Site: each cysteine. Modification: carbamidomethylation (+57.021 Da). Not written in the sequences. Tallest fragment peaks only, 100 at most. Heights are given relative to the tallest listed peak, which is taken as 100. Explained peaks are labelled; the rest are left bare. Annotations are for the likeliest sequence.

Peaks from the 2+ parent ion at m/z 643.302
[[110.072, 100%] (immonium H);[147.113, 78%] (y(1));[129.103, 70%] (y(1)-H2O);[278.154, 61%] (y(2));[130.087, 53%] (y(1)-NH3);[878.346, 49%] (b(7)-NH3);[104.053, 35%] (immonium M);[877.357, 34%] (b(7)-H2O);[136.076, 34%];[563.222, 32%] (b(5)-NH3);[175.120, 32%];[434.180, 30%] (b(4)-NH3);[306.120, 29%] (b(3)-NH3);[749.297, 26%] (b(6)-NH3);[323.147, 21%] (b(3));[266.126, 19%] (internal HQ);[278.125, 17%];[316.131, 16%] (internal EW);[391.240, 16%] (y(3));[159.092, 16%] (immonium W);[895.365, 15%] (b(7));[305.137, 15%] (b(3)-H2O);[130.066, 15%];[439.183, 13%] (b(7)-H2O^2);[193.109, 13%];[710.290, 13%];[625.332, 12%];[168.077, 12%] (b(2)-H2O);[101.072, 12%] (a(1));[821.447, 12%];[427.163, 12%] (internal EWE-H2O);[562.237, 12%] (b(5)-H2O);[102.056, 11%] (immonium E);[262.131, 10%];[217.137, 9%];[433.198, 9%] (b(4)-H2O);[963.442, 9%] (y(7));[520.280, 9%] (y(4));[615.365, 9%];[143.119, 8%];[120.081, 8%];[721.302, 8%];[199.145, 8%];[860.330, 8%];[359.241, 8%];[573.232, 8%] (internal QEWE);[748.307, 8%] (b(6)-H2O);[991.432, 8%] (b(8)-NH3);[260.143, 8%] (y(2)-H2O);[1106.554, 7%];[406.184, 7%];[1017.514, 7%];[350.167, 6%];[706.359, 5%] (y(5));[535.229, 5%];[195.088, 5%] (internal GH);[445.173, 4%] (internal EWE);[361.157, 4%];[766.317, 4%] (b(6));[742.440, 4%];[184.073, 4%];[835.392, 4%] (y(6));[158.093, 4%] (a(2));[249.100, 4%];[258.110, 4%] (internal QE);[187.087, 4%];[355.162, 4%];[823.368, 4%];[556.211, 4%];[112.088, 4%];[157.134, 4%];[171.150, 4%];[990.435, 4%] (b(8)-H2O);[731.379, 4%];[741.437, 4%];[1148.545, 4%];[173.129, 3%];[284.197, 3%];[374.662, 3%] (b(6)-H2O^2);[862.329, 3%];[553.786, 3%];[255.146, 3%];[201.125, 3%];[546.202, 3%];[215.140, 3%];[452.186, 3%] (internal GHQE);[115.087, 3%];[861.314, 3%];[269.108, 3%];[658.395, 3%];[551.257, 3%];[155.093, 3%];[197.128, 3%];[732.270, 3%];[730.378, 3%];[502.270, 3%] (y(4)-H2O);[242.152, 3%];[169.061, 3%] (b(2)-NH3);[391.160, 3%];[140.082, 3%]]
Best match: QGHQEWEIMK [0.99]
PTMs: none
Chemical formula: C56H84N16O17S
Bonds covered: 7 of 9
Protein match: Glycine cleavage system P protein (NCU02475, Q7SG89)
Protein's organism: Neurospora crassa
Measured neutral mass: 1284.589 Da
Stretches of unproven order: Q1-H3

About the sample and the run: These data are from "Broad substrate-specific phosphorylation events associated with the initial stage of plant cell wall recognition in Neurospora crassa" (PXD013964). Material from Neurospora crassa was analysed. Sample details: strain: FGSC 2489; genotype: wild type; medium: Vogel's salts, pre-grown on 2% sucrose; treatment: cellobiose; dose: 0.5%; time: 2 minute. The protease here was trypsin. Acquisition was done on Q Exactive.